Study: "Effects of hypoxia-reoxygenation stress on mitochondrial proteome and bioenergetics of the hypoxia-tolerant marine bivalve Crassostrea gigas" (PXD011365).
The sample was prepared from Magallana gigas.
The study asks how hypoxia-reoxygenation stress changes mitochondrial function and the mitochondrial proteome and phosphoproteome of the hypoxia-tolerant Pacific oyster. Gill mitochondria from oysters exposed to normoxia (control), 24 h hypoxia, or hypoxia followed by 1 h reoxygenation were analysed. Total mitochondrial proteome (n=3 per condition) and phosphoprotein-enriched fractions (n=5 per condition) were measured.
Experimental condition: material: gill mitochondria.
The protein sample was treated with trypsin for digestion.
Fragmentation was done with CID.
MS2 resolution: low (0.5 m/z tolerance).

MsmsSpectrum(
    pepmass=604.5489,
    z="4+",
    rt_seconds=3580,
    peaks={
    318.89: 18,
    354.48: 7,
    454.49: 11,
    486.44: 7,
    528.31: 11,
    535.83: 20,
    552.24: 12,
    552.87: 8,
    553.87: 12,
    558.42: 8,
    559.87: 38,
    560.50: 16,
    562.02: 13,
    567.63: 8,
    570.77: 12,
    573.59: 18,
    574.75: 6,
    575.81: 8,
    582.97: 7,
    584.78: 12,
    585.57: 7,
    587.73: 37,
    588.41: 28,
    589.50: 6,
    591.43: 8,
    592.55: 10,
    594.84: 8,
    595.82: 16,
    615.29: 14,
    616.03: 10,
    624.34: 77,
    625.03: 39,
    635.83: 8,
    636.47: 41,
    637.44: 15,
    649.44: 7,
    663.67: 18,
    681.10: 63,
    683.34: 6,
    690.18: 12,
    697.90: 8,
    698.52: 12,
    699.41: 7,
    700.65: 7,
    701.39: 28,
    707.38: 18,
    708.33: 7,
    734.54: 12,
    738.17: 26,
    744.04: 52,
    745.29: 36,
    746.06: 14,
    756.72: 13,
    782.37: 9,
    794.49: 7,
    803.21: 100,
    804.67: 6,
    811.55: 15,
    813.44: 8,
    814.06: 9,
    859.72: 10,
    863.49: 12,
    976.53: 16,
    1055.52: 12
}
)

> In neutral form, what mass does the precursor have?
A neutral mass of 2414.166 Da follows from (m/z − 1.00728) × 4.

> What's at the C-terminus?
K, that is, lysine.

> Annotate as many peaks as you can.
486.44 y9++
559.87 y10++
624.34 y11++
681.10 y12++
454.49 y12+++
803.21 y14++
535.83 y14+++
859.72 y15++
573.59 y15+++
663.67 y18+++
744.04 y20+++
782.37 y21+++
698.52 b7
811.55 b8
1055.52 b10
584.78 b11++
649.44 b12++
575.81 b11-H2O++
863.49 b16-H2O++
528.31 b10++ or a5
699.41 b7 isotope

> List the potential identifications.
{"ADQLKAAIDEIEFQNGETHTGK": 0.99}